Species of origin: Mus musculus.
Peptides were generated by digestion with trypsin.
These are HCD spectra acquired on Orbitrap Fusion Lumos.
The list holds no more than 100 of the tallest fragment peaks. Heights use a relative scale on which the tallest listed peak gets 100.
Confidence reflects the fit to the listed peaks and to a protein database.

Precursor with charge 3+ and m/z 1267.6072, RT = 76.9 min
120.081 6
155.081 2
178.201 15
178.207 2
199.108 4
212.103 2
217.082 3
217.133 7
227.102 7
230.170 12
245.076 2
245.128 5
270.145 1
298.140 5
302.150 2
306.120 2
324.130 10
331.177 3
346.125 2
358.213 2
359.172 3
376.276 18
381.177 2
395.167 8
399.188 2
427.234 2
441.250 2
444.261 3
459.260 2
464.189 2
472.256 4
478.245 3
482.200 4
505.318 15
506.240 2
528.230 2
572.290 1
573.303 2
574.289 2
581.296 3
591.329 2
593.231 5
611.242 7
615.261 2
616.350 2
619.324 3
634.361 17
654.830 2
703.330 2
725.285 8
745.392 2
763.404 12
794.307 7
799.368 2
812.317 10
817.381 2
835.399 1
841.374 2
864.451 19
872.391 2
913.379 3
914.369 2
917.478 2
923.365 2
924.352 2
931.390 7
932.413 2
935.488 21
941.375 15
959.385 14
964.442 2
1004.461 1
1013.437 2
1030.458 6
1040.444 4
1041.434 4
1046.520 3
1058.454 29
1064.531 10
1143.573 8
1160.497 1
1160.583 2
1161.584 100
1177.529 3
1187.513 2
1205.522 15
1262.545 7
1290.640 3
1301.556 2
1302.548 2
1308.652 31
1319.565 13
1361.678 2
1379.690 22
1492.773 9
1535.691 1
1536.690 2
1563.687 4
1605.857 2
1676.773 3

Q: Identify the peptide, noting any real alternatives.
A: ADHASENSFVFGGPFLTDESSLLAFPEATEEEK(tmt)
Confidence: 99%
Could also be: nothing close

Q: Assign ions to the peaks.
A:
120.081: imm. F
155.081: int GP
199.108: int PE-CO
212.103: int GGP
217.082: int SE
217.133: int PF-CO
227.102: int PE
230.170: tag ion
245.076: int DE
245.128: int PF
298.140: int PEA
302.150: int GPF
324.130: b3
346.125: int TDE
358.213: int PFL
359.172: int FGGP
376.276: y1
395.167: b4
399.188: int PEAT
459.260: int PFLT
464.189: b5-H2O
482.200: b5
505.318: y2
528.230: int PEATE
572.290: y8-H2O++
574.289: int PFLTD
581.296: y8++
593.231: b6-H2O
611.242: b6
616.350: y3-H2O
634.361: y3
654.830: y9++
703.330: int PFLTDE
725.285: b7
745.392: y4-H2O
763.404: y4
794.307: b8-H2O
812.317: b8
864.451: y5
917.478: y6-H2O
931.390: a9
935.488: y6
941.375: b9-H2O
959.385: b9
1030.458: a10
1040.444: b10-H2O
1041.434: b10-NH3
1046.520: y7-H2O
1058.454: b10
1064.531: y7
1143.573: y8-H2O
1161.584: y8
1177.529: a11
1187.513: b11-H2O
1205.522: b11
1262.545: b12
1290.640: y9-H2O
1301.556: b13-H2O
1302.548: b13-NH3
1308.652: y9
1319.565: b13
1361.678: y10-H2O
1379.690: y10
1492.773: y11
1535.691: a15
1536.690: a15 isotope
1563.687: b15
1605.857: y12
1676.773: b16

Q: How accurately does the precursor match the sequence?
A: The calculated m/z comes out at 1267.6054, for an error of +1.4 ppm.

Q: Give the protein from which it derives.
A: Carboxylesterase 3B (Ces3b, Q8VCU1), residues 458 to 490.

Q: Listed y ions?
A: y1, y2, y3, y4, y5, y6, y7, y8, y9, y10, y11 and y12.

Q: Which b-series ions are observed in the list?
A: b3, b4, b5, b6, b7, b8, b9, b10, b11, b12, b13, b15 and b16.